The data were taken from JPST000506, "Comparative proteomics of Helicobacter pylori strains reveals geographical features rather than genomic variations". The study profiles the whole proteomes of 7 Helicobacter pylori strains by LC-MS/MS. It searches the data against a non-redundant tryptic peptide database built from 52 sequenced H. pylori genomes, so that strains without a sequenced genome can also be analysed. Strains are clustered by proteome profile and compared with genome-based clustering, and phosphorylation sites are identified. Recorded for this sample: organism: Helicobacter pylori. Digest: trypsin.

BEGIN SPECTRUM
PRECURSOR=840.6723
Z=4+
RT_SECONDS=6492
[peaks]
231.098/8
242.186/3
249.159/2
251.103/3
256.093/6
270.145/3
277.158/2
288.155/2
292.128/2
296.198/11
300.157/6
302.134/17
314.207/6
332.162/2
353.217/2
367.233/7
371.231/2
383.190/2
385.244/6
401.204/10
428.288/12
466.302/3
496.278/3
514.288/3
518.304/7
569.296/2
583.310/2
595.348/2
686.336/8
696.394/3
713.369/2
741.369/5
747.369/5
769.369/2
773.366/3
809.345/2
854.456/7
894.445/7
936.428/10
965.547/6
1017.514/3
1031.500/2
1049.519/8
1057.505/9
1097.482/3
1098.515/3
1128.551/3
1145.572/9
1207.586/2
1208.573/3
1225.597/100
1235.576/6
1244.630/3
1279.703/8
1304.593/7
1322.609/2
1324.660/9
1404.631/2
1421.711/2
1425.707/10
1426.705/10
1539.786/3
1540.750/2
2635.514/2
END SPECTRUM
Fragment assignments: 231.098 = internal-TE, 242.186 = b2, 251.103 = internal-SY, 270.145 = b5-18^2, 288.155 = internal-SVT, 296.198 = internal-VIT-18, 300.157 = internal-LGE, 302.134 = internal-TEA, 314.207 = internal-VIT, 332.162 = internal-PAY, 353.217 = b3-18, 371.231 = b3, 385.244 = internal-AVIT, 401.204 = internal-VTEA, 518.304 = y4, 686.336 = b6, 713.369 = y12^2, 747.369 = y6, 773.366 = b7, 894.445 = y7, 936.428 = b8, 1031.500 = b9-18, 1049.519 = b9, 1057.505 = y8, 1128.551 = y9, 1207.586 = y10-18, 1208.573 = y10-17, 1225.597 = y10, 1235.576 = b11, 1304.593 = b12-18, 1322.609 = b12, 1324.660 = y11, 1404.631 = b13-17, 1425.707 = y12, 1426.705 = y12 13C
Rank 1: LKEDAESYLGESVTEAVITVPAYFNDSQRK - 0.99
Calculated monoisotopic mass: 3358.6569 Da
Mass error: +1.0 ppm
Intensity explained: 73%
Cleavages seen: 16 of 29
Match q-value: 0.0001
From protein: Chaperone protein DnaK (dnaK, P55994)
Location: 122-151
Neutral mass: 3358.660 Da
Order not fixed by the main ion series: L1-K2, D4-E6, G10-E11, V13-I18, N25-D26, S27-K30